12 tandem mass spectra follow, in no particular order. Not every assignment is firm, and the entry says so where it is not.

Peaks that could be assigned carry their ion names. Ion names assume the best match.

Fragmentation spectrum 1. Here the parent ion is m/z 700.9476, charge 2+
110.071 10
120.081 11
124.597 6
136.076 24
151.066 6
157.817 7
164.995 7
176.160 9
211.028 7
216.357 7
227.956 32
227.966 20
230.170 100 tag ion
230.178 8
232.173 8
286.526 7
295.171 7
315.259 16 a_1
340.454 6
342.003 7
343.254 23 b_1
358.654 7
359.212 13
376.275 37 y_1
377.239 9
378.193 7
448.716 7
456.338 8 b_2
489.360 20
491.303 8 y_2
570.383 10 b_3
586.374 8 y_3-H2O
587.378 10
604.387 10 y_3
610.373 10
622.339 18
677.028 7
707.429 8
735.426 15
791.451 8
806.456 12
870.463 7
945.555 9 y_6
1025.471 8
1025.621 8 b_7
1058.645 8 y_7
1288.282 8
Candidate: [TMT6plex]-LLNLNLDK[TMT6plex] (near certain)

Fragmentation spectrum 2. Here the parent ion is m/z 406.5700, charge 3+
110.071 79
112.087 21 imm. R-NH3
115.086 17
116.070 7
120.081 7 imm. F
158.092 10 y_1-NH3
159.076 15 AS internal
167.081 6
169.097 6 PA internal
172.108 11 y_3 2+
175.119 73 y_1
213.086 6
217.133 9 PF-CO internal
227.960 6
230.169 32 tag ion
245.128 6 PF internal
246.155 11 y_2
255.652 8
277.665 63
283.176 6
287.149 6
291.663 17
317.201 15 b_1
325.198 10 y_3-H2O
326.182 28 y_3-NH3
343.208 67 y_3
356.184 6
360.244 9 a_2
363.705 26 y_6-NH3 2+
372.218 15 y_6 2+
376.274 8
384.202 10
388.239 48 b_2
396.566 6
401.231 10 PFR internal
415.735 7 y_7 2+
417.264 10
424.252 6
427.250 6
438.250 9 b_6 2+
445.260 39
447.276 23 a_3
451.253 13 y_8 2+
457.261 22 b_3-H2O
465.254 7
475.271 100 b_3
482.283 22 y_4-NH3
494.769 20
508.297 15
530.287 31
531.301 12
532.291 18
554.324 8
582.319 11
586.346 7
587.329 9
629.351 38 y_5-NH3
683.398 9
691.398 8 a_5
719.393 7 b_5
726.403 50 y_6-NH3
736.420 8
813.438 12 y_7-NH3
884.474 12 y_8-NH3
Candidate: [TMT6plex]-SASPFRPAR (near certain)

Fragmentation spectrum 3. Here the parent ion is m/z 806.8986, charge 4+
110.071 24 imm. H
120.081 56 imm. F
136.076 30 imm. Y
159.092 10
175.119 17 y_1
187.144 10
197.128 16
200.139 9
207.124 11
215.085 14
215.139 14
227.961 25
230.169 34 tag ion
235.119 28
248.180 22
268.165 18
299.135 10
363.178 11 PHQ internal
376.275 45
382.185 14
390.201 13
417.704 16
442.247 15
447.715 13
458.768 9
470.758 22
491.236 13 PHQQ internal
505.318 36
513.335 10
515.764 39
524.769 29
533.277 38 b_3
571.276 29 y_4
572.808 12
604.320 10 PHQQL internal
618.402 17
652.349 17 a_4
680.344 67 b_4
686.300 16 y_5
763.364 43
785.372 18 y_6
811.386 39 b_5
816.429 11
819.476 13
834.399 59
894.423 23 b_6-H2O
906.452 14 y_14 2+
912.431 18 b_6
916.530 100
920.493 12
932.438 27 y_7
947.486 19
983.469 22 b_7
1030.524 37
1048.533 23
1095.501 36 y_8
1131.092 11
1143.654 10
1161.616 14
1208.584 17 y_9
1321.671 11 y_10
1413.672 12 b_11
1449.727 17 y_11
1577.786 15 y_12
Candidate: [TMT6plex]-SESFMTALTTDPHQQLLYFVDQHMR (near certain)

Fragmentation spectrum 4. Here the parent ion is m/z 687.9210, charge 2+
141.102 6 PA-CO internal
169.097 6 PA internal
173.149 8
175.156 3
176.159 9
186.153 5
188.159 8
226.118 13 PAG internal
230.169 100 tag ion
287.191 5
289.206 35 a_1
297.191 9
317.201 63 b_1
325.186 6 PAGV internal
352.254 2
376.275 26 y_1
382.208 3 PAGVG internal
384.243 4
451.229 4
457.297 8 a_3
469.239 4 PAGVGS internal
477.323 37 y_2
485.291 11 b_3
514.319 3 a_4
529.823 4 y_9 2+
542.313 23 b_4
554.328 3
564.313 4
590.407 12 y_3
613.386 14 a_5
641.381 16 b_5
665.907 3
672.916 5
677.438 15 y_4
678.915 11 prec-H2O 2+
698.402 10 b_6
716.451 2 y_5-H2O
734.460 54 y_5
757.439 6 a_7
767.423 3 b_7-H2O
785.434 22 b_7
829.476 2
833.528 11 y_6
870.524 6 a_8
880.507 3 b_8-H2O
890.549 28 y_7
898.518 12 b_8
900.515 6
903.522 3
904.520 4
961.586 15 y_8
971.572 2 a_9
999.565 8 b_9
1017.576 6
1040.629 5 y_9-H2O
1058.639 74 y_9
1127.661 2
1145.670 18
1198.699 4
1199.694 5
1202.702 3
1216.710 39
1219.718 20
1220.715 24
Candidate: [TMT6plex]-SPAGVGSITK[TMT6plex] (near certain)

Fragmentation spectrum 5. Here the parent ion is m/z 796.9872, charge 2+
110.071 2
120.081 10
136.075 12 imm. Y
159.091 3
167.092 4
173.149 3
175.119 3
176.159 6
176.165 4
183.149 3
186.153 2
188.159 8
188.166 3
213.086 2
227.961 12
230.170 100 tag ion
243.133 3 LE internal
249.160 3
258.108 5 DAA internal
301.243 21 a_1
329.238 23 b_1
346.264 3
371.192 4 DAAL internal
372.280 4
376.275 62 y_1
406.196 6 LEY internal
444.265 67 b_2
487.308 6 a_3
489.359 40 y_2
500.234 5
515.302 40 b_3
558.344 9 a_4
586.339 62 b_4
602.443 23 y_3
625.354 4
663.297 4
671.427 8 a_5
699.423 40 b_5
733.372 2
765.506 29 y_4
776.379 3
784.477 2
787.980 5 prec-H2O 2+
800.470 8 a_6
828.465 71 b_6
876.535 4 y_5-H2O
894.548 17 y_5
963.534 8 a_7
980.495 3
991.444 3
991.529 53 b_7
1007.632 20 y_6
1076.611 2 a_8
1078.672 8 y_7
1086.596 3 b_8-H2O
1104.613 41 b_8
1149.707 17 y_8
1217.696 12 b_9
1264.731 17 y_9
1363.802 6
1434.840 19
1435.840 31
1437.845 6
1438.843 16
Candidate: [TMT6plex]-VDAALEYLLK[TMT6plex] (near certain)

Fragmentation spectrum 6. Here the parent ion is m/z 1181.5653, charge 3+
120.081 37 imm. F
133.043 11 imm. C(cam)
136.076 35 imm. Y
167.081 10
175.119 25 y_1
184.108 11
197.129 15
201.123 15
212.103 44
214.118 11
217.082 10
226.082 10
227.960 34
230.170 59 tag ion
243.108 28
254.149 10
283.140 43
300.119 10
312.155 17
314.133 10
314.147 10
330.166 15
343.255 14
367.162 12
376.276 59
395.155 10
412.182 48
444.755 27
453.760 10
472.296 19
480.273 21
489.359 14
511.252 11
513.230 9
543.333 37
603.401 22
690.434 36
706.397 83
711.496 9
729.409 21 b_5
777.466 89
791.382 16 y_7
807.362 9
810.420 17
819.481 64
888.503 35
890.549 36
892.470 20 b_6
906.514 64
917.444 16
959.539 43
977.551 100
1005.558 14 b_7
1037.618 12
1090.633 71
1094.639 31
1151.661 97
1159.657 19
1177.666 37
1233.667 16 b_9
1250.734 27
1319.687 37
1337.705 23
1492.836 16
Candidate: [TMT6plex]-GSIQNYLIDLTDGGFDYTFEC[Carbamidomethyl]IGNVNTMR (toss-up)

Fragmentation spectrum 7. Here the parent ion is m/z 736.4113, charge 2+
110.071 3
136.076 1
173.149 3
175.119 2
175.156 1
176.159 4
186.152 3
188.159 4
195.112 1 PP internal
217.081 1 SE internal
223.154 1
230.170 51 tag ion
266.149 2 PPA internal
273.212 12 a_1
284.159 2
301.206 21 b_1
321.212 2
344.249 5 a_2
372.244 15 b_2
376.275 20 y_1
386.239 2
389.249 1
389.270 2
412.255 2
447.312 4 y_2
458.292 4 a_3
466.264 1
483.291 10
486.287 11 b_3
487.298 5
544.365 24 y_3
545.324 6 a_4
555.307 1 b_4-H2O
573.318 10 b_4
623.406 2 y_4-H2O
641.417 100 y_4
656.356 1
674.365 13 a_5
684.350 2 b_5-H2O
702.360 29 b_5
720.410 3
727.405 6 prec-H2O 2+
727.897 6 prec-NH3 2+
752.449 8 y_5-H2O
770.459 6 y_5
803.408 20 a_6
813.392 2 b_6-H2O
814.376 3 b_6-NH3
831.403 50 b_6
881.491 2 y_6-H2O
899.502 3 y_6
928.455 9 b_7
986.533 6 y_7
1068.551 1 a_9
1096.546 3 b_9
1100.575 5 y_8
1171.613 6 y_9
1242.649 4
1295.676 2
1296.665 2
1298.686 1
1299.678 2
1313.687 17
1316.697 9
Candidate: [TMT6plex]-AANSEEPPAK[TMT6plex] (near certain)

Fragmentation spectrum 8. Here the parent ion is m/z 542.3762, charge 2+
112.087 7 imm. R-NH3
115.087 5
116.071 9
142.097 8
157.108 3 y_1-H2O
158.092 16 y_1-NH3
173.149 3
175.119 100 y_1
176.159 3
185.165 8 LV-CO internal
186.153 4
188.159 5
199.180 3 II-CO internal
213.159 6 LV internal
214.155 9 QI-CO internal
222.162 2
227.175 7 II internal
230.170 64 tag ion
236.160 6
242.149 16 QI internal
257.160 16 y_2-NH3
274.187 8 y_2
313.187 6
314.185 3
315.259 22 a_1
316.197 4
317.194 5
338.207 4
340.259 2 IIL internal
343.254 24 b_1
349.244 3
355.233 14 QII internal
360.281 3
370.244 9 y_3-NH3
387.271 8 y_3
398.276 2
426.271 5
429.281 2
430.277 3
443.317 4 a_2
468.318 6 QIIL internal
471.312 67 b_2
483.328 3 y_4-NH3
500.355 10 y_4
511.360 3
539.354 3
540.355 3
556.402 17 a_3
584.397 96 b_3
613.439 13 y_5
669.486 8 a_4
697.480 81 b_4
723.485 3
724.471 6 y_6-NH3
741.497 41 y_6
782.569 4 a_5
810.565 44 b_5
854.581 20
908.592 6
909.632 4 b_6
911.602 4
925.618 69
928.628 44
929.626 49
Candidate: [TMT6plex]-IQIILVR (near certain)

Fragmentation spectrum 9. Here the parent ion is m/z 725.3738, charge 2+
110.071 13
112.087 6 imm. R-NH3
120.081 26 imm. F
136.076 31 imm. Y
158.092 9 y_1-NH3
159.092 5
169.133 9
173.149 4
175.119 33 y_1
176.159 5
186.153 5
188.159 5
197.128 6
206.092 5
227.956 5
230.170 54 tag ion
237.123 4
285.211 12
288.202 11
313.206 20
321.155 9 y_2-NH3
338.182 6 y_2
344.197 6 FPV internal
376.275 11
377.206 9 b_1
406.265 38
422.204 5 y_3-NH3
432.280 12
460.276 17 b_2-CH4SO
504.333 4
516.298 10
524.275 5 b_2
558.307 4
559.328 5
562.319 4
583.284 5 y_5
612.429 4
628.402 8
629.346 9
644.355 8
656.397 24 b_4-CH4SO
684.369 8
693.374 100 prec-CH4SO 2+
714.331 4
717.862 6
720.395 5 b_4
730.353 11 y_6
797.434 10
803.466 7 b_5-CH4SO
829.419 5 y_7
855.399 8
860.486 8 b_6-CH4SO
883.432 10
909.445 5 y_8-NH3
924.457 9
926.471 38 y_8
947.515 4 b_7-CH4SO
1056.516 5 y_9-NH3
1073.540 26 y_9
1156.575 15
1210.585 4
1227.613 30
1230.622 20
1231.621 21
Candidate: [TMT6plex]-M[Oxidation]FPVFGSTYR (near certain)

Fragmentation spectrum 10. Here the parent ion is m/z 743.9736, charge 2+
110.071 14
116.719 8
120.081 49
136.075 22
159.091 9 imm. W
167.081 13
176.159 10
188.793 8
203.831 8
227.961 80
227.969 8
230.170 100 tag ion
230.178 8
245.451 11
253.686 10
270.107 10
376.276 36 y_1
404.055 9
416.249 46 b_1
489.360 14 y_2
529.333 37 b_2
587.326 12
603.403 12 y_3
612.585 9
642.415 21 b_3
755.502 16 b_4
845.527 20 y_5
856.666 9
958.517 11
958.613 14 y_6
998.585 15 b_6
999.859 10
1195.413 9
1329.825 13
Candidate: [TMT6plex]-WILLENLK[TMT6plex] (near certain)

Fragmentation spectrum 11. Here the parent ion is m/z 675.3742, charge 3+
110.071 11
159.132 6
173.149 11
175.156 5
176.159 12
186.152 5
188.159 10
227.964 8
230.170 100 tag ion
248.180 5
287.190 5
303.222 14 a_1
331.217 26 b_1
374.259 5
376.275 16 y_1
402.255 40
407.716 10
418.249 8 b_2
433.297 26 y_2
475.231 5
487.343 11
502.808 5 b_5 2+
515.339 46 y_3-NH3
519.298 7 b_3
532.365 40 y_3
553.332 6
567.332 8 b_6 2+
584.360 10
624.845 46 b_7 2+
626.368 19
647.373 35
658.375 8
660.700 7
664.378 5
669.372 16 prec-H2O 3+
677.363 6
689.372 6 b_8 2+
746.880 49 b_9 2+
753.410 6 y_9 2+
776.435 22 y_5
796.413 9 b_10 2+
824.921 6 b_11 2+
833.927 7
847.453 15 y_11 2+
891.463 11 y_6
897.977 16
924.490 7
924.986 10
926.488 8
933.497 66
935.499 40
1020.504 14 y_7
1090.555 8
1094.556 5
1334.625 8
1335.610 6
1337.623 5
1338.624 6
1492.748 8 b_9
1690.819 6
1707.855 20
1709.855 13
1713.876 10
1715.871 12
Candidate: [TMT6plex]-TSTQK[TMT6plex]EDEDVGK[TMT6plex] (near certain)

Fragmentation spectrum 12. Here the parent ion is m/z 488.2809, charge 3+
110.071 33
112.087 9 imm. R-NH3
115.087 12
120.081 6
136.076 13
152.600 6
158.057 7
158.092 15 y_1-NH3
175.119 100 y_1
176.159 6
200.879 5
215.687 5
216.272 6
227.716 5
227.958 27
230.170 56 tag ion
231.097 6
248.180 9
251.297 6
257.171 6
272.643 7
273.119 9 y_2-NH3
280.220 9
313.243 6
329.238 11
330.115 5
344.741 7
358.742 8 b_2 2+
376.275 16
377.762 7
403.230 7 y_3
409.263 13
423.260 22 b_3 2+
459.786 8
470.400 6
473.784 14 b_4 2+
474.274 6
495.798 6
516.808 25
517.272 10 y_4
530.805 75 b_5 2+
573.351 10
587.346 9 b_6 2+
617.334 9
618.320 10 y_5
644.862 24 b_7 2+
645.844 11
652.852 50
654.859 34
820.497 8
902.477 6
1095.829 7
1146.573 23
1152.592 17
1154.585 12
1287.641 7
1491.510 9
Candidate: [TMT6plex]-K[TMT6plex]EETNIDR (near certain)

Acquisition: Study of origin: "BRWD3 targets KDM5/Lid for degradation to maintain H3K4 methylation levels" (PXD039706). The biological source of the sample is Drosophila melanogaster. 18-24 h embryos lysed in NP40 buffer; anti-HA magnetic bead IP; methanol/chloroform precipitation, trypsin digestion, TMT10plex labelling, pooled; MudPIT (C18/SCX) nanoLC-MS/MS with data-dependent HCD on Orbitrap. Sample conditions: material: embryos; time: 18-24 h after egg laying; extract: anti-HA immunoprecipitation; mixed conditions: BRWD3-HA IP and Oregon-R control IP, 3 replicates each. The proteins underwent trypsin digestion. For these measurements the instrument was Orbitrap Fusion and fragmentation was done by HCD.